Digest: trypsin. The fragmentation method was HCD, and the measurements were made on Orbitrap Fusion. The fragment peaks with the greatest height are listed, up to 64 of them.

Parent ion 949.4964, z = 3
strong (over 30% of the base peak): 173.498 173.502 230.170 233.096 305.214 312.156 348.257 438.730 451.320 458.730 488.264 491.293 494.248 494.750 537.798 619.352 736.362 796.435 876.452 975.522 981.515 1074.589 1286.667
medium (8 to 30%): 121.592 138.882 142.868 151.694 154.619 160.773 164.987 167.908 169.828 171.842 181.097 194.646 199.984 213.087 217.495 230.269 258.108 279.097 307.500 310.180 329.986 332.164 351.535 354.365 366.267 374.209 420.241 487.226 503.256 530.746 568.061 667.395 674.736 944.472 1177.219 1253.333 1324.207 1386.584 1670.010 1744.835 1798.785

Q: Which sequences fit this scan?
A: {"(tmtpro)-WQQEVVETIYDAVNAETDK(tmtpro)": 0.99}

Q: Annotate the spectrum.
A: y1 at 451.320, b4 at 876.452, b5 at 975.522, b2 at 619.352, tag ion at 305.214, y4 at 796.435, y6 at 981.515, b8-H2O at 1286.667, b6 at 1074.589, b1 at 491.293, y3 at 667.395

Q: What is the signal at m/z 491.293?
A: At m/z 491.293: b1, corresponding to the first residue (W), charge 1+.

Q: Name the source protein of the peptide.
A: G protein-coupled receptor kinase 3 (Grk3, P26819), residues 517 to 535; it is shared, with other genes numbering 1.

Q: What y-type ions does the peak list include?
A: y1, y3, y4 and y6.